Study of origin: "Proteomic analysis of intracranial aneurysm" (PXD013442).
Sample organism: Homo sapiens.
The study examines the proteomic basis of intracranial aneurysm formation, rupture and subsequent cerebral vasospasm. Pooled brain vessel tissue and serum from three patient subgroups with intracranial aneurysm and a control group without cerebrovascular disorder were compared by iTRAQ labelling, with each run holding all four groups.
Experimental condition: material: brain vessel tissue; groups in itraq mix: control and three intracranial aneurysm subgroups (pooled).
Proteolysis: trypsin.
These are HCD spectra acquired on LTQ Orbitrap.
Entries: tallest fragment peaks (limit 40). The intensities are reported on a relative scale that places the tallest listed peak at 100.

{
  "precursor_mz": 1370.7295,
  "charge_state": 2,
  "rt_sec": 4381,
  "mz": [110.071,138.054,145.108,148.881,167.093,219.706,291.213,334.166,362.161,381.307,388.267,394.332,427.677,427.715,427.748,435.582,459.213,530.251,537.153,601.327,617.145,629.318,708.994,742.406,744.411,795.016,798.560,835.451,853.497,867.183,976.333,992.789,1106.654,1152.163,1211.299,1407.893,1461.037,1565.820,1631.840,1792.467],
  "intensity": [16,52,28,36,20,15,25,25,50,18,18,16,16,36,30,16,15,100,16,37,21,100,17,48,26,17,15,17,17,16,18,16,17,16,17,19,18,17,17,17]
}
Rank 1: [iTRAQ4plex]-GC[Carbamidomethyl]PAVLPIDHVYGTLGIVGATTTQR - weak
Annotated peaks:
b(4) 530.251
b(5) 629.318
b(2) 362.161
b(6) 742.406
a(5) 601.327
intact tag 145.108
a(2) 334.166
H immonium 110.071
b(3) 459.213